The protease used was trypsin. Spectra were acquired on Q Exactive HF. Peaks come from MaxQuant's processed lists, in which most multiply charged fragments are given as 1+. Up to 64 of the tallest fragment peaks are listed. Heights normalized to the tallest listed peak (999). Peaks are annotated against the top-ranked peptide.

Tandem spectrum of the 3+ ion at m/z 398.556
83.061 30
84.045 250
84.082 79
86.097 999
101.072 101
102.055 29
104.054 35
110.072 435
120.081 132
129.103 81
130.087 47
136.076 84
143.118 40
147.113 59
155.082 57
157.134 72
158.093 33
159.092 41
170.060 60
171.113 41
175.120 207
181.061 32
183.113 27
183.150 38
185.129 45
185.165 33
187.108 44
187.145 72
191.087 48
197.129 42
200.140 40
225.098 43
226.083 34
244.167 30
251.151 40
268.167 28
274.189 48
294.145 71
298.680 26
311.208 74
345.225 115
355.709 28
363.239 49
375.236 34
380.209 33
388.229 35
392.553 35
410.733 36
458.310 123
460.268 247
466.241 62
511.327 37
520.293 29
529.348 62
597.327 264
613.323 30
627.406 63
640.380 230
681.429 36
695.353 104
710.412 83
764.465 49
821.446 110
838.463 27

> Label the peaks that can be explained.
175.120 y1
274.189 y2
460.268 y3
710.412 y5
355.709 y5^2
838.463 y6
158.093 y1-NH3
821.446 y6-NH3
225.098 b2-H2O
226.083 b2-NH3
466.241 b4-H2O
101.072 a1
392.553 prec-H2O^3
251.151 internal-LH
84.045 Imm-Q-NH3
86.097 Imm-L/I
110.072 Imm-H
159.092 Imm-W

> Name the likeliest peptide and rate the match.
QNIQLHWVR
Confidence: 0.99